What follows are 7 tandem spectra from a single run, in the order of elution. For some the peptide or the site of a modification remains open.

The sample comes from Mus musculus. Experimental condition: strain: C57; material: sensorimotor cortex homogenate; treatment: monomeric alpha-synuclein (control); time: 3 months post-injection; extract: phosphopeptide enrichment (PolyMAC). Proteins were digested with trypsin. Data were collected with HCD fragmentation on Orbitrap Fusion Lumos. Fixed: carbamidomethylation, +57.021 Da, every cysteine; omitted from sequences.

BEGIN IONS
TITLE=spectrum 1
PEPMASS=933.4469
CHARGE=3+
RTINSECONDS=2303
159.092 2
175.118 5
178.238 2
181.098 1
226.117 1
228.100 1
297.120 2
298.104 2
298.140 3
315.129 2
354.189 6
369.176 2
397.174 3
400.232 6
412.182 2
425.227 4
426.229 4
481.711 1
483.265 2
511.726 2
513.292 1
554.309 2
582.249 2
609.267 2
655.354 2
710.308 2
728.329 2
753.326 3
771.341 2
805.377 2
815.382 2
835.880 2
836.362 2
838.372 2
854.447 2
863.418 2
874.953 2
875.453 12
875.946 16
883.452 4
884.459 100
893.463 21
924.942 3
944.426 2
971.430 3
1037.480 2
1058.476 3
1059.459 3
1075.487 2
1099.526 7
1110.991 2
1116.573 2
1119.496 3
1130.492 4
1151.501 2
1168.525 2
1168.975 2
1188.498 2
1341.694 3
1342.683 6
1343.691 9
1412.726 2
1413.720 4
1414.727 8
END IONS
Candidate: unknown

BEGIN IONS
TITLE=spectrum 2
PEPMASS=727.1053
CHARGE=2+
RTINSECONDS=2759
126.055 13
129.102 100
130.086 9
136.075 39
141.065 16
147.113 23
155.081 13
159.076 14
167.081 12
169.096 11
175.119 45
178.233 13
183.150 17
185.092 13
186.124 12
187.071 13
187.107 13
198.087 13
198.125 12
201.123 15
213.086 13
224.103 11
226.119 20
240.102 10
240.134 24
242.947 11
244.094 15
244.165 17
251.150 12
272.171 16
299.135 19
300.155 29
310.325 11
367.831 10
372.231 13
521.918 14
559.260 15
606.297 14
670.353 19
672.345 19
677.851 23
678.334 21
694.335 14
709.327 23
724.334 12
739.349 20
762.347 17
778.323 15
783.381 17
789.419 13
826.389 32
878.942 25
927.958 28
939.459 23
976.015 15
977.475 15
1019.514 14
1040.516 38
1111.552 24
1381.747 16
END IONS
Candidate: unassigned

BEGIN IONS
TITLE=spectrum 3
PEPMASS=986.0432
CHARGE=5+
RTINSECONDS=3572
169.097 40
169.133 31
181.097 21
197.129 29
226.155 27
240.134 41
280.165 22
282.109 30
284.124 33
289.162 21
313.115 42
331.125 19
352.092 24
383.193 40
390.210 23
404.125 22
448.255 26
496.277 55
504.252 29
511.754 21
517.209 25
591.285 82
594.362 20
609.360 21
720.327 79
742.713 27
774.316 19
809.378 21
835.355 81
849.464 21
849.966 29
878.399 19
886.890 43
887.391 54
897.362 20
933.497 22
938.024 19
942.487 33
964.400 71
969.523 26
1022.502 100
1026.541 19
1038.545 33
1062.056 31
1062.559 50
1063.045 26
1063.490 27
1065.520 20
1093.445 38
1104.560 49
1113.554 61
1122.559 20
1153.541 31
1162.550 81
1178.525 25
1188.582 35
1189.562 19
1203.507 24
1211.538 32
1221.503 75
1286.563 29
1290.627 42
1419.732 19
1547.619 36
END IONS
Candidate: no peptide assigned

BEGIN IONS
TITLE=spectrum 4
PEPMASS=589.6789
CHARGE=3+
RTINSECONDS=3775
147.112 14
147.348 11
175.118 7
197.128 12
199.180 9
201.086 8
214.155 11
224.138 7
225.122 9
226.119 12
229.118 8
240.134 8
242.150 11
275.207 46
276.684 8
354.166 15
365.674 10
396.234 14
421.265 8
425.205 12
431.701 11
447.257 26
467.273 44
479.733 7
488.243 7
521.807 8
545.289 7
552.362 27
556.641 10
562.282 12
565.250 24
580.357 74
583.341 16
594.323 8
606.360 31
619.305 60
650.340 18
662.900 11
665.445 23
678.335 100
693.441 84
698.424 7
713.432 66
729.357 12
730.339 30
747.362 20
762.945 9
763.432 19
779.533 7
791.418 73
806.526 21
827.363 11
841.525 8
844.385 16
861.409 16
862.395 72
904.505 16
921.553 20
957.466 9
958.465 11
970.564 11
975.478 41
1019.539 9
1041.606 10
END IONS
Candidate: no peptide assigned

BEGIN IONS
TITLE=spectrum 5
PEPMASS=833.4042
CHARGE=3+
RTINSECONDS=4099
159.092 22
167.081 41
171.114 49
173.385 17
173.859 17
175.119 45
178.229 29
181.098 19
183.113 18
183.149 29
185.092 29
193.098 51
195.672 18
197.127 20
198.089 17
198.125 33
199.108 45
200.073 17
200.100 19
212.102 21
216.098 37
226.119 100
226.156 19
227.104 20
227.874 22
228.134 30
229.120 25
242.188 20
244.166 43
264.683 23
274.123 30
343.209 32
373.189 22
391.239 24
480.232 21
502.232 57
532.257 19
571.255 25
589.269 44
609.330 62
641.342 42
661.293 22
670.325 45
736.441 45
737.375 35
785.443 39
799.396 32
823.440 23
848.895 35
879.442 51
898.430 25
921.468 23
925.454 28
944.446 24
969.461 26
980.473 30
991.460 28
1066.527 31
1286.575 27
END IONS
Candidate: no peptide assigned

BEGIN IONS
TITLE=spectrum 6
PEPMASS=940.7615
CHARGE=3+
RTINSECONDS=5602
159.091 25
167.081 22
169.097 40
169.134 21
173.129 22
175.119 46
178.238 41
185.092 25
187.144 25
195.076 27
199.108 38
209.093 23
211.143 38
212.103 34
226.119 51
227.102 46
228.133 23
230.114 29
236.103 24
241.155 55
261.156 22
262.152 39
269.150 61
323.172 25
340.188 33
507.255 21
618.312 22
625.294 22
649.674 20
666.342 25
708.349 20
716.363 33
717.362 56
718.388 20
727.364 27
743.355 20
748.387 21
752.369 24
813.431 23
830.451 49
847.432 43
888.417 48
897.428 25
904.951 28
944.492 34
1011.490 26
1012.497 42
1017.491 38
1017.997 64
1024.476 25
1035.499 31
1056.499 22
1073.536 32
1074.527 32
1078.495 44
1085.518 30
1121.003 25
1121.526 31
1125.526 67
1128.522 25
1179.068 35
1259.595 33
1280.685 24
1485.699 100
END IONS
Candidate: no confident match

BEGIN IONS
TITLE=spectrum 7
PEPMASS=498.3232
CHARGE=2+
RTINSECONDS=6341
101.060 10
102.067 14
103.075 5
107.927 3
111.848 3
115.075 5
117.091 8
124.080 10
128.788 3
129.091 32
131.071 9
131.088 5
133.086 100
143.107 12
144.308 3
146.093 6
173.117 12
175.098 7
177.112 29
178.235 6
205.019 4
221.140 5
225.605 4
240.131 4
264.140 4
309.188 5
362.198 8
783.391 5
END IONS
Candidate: unknown